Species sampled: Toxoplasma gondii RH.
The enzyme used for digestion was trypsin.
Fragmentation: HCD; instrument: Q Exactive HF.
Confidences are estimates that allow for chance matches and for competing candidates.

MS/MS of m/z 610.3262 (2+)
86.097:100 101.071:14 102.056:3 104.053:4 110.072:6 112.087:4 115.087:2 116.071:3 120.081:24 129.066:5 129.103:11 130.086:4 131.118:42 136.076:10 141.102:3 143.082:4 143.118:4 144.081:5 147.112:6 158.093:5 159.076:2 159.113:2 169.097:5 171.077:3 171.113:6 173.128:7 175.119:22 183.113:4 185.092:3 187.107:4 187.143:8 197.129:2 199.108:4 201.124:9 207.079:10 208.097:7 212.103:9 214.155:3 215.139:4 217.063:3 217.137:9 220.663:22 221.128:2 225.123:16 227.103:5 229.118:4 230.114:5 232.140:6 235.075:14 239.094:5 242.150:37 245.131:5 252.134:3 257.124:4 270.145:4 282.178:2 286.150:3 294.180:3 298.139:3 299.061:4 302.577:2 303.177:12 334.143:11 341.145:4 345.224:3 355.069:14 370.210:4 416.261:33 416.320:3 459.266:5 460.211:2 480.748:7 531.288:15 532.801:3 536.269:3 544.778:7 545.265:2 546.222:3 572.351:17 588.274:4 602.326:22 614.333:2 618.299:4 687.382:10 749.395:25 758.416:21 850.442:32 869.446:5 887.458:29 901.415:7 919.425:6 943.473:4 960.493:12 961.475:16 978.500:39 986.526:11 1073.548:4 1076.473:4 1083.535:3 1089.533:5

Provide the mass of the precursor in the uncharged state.
Evaluating 2 × (m/z − 1.00728) gives 1218.638 Da.

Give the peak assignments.
175.119 -> y1 +R; 232.140 -> y2 +G; 303.177 -> y3 +A; 416.261 -> y4 +I; 531.288 -> y5 +D; 602.326 -> y6 +A; 749.395 -> y7 +F; 850.442 -> y8 +T; 978.500 -> y9 +Q; 242.150 -> b2 +LQ; 370.210 -> b3 +Q; 158.093 -> y1-NH3; 286.150 -> y3-NH3; 960.493 -> y9-H2O; 961.475 -> y9-NH3; 480.748 -> y9-H2O(2+); 1089.533 -> y10-NH3; 544.778 -> y10-H2O(2+); 545.265 -> y10-NH3(2+); 225.123 -> b2-NH3; 214.155 -> a2; 129.066 -> internal-AG; 201.124 -> internal-DI-CO; 212.103 -> internal-QT-H2O; 229.118 -> internal-DI; 230.114 -> internal-QT; 257.124 -> internal-QQ; 334.143 -> internal-FAD; 86.097 -> immonium L/I; 101.071 -> immonium Q; 112.087 -> immonium R-NH3; 120.081 -> immonium F

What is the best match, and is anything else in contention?
LQQTFADIAGR
Reliability: high, 99%